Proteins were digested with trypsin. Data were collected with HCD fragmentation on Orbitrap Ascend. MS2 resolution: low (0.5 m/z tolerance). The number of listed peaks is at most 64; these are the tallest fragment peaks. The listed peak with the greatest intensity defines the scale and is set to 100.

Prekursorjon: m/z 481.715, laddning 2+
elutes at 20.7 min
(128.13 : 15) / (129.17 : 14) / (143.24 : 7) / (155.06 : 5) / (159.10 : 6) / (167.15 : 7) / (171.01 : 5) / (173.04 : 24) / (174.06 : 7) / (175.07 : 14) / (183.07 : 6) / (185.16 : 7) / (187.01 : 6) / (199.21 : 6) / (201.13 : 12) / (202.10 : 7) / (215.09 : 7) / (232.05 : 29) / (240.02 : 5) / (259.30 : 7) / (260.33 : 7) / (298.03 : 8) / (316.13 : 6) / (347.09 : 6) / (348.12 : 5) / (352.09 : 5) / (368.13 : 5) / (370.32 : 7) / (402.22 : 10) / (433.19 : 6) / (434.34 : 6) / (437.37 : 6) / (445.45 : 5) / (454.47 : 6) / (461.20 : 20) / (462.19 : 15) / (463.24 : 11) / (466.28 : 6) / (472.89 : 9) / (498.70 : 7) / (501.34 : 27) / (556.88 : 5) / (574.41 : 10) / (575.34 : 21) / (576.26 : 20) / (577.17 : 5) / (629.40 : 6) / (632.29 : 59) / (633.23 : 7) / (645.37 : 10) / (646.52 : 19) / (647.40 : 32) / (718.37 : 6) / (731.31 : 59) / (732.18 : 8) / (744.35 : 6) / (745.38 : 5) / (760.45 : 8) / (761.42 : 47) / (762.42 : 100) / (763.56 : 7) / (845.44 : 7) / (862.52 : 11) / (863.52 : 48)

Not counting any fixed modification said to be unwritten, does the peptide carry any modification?
Yes, modified as follows: carbamidomethylation on C2 and a heavy SILAC label on R8.

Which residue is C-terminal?
Residue: arginine (R).

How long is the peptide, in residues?
Residues: 8.

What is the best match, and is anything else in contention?
AC[+57.0215]VMMQGR[+10.0083]
Confidence: 99%
Other contenders: none in contention

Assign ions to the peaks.
y1-H2O = 167.15, y1 = 185.16, b2 = 232.05, y3 = 370.32, b4 = 462.19, p-H2O²⁺ = 472.89, y4 = 501.34, y5 = 632.29, y5 isotope = 633.23, y6 = 731.31, y6 isotope = 732.18

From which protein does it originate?
Purine nucleoside phosphorylase (PNP, P00491), residues 77 to 84.

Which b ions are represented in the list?
b2 and b4.

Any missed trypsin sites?
No site was missed.